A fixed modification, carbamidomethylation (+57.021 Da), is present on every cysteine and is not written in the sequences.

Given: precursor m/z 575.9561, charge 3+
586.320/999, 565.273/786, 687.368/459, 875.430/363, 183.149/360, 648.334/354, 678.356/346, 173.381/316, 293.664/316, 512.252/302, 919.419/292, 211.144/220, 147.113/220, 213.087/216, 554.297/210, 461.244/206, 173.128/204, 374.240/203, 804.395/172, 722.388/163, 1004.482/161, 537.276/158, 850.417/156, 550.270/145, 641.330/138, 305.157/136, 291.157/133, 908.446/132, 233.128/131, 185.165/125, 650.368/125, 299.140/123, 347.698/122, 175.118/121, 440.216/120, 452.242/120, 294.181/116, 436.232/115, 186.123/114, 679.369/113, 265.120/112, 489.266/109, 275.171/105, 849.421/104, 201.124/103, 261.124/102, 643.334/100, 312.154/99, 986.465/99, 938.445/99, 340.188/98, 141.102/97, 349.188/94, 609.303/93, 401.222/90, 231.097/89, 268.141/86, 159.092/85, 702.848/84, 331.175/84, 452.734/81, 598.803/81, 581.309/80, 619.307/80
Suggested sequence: GKYYPLEGMTPDVQK
Confidence: 99%
Elemental formula: C78H120N18O24S
Mass error: +1.2 ppm
Share of listed intensity explained: 42%
Bonds covered: 13 of 14
Neutral mass: 1724.846 Da
Residues whose order the peaks leave open: G1-K2
Marked peaks: y5 = 586.32 | y6 = 687.37 | y8 = 875.43 | y5^2 = 293.66 | b4 = 512.25 | y1 = 147.11 | y3 = 374.24 | b6 = 722.39 | y9 = 1004.48 | y10-H2O^2 = 550.27 | b5^2 = 305.16 | b8 = 908.45 | int. PDVQ = 440.22 | b2 = 186.12 | y4 = 489.27 | y2 = 275.17 | int. PDV = 312.15 | y9-H2O = 986.47 | int. PLE = 340.19 | b3 = 349.19 | b5 = 609.30 | b3-H2O = 331.18 | y11-H2O^2 = 598.80 | a5 = 581.31 | b11^2 = 619.31

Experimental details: Digest: trypsin. Instrument and fragmentation method: LTQ Orbitrap Velos, HCD.